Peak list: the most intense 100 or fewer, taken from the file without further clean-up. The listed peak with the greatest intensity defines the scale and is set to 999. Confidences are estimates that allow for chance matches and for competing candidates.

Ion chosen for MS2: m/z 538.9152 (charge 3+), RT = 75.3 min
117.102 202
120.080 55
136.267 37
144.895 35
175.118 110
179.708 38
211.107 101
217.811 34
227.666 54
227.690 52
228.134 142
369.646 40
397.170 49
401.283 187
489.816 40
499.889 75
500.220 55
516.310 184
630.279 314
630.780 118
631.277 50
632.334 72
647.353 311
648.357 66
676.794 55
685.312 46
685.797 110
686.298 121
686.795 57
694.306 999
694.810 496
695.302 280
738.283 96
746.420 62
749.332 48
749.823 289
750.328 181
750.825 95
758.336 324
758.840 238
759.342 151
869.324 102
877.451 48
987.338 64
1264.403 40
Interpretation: VQQAC[Carbamidomethyl]EMVMDILR with a sodium ion in place of a proton (+21.982 Da); the site is not settled (highly likely)
Protein: Far upstream element-binding protein 2 (KHSRP, Q92945); Location: 292-304; Precursor neutral mass: 1613.724 Da
Matched peaks:
694.306: y11²⁺
694.810: y11²⁺ 13C
758.336: y12²⁺
630.279: y10²⁺
647.353: y5
749.823: y12-NH3²⁺
758.840: y12²⁺ 13C
401.283: y3
516.310: y4
750.328: y12-NH3²⁺ 13C
759.342: y12²⁺ 13C2
228.134: b2
686.298: y11-NH3²⁺ 13C
630.780: y10²⁺ 13C
685.797: y11-NH3²⁺
175.118: y1
869.324: b7
211.107: b2-NH3
738.283: b6
750.825: y12-NH3²⁺ 13C2
648.357: y5 13C
746.420: y6
686.795: y11-NH3²⁺ 13C2
631.277: y10²⁺ 13C2
877.451: y7
749.332: y12-H2O²⁺

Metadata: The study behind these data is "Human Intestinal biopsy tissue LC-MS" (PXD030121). The sample derives from Homo sapiens. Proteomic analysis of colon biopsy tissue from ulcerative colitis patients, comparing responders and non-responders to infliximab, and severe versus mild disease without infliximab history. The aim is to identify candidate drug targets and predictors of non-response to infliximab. The proteins had been digested by trypsin. How were the spectra acquired? On Orbitrap Exploris 480, using HCD.